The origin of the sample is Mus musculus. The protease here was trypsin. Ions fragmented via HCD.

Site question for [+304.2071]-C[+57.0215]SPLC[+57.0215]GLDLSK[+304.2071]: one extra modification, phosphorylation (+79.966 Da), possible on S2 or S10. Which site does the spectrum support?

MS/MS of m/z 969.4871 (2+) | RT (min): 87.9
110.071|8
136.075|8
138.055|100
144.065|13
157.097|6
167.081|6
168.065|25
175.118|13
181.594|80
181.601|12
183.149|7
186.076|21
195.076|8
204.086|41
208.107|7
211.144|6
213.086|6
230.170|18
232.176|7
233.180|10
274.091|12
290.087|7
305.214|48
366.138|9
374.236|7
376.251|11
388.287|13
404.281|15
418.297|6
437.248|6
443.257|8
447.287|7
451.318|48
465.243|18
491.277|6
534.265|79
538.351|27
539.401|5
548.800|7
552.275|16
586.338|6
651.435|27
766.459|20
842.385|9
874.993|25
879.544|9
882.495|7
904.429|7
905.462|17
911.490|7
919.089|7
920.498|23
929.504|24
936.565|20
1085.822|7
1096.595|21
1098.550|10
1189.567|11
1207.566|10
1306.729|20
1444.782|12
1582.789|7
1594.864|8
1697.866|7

S2 is the modified position, so the peptide reads [+304.2071]-C[+57.0215]S[+79.9663]PLC[+57.0215]GLDLSK[+304.2071]. The modification must be on S2, not on S10, to fit y2 at 538.351, y3 at 651.435 and y7 at 1096.595.

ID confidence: high, 99%
Fragment assignments: 534.27 b2-H3PO4 | 305.21 cleaved tag | 451.32 y1 | 651.44 y3 | 538.35 y2 | 920.50 p-H3PO4^2 | 1096.60 y7 | 766.46 y4 | 936.57 y6 | 1306.73 y9 | 465.24 b1 | 1189.57 b8-H3PO4 | 879.54 y5 | 842.39 b4 | 904.43 b5-H3PO4 | 548.80 y7^2 | 437.25 a1